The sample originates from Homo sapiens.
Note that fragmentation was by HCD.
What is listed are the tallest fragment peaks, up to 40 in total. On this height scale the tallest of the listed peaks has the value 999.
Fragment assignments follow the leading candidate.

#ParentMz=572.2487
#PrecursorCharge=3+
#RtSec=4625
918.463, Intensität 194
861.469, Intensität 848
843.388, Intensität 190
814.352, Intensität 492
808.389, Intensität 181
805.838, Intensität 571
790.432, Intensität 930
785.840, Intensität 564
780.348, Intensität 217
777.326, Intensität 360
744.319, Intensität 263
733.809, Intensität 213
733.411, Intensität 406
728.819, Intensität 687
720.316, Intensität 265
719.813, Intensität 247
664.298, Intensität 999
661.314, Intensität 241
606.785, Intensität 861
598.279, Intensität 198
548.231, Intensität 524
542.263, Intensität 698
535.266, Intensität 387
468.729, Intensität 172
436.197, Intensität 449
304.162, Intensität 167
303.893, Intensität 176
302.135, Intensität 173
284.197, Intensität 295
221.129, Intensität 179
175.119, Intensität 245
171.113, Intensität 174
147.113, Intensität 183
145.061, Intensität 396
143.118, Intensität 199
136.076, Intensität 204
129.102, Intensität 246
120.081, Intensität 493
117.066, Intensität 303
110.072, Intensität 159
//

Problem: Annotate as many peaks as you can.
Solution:
y3 +TRC[Carbamidomethyl]	436.197
y4 +V	535.266
y6 +NM	780.348
y7^2 +R	468.729
y8^2 +F	542.263
y9^2 +E	606.785
y10^2 +D	664.298
y11^2 +E	728.819
y12^2 +N	785.840
y13^2 +G	814.352
b2 +SG	145.061
y11-H2O^2	719.813
y12-NH3^2	777.326
y13-NH3^2	805.838
a2	117.066
imm(F)	120.081
y11-H2O^2 isotope	720.316

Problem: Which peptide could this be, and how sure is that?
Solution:
1. SGNEDEFRNMVTRC[Carbamidomethyl]: near certain, 99%

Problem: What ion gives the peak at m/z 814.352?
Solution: m/z 814.352 is due to y13^2, that is, the last 13 residues (GNEDEFRNMVTRC), charge 2+.